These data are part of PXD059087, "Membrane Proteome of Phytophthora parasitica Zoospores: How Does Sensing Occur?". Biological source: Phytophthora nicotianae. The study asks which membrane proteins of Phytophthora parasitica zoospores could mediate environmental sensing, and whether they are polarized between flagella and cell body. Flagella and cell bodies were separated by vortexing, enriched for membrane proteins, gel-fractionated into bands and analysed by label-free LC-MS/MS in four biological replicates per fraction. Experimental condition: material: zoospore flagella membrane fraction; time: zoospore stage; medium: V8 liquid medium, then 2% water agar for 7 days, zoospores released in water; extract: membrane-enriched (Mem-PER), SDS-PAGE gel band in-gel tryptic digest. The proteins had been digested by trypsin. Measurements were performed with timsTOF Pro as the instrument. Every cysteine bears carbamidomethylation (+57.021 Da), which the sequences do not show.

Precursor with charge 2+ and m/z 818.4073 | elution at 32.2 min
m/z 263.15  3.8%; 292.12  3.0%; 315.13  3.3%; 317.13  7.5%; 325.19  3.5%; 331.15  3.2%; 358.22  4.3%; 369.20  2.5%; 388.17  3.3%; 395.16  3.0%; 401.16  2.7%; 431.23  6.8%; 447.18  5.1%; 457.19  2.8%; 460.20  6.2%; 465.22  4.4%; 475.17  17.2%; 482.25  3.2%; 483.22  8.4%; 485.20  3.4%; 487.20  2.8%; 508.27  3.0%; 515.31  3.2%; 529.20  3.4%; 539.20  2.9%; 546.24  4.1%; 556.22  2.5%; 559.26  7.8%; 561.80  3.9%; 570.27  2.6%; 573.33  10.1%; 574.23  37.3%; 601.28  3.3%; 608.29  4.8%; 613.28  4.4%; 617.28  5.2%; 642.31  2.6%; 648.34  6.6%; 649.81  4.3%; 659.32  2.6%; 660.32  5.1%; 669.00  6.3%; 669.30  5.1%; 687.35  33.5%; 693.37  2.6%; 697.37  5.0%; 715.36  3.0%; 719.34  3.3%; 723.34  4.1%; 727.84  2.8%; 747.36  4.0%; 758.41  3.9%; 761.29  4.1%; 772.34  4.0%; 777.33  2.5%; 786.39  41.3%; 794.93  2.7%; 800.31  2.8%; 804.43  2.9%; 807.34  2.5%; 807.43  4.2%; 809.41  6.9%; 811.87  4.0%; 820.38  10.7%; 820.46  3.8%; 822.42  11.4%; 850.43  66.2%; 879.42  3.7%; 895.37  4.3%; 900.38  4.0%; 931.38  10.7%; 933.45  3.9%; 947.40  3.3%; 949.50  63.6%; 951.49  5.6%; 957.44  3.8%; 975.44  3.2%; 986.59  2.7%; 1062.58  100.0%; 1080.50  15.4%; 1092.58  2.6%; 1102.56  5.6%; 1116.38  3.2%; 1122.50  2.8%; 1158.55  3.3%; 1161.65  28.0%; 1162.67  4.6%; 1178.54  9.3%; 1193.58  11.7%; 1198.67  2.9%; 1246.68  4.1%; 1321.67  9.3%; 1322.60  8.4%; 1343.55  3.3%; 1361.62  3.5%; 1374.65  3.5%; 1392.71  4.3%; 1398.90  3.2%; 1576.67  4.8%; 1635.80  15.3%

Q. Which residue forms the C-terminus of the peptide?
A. Lysine, K.

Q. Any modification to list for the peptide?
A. No, none to report.

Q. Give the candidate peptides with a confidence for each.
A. GADACVLVYDITNPK 99%

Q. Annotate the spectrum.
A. 687.35 (y6), 850.43 (y7), 949.50 (y8), 1062.58 (y9), 1161.65 (y10), 1321.67 (y11), 1392.71 (y12), 315.13 (b4), 475.17 (b5), 574.23 (b6), 786.39 (b8), 556.22 (b6-H2O), 669.30 (b7-H2O), 1374.65 (b13-H2O), 809.41 (parent-H2O^2+), 1635.80 (parent)

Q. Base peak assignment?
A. m/z 1062.58 is due to y9, that is, the last 9 residues (LVYDITNPK), charge 1+.

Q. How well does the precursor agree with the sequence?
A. Since the calculated m/z is 818.4060, the error works out to +1.6 ppm.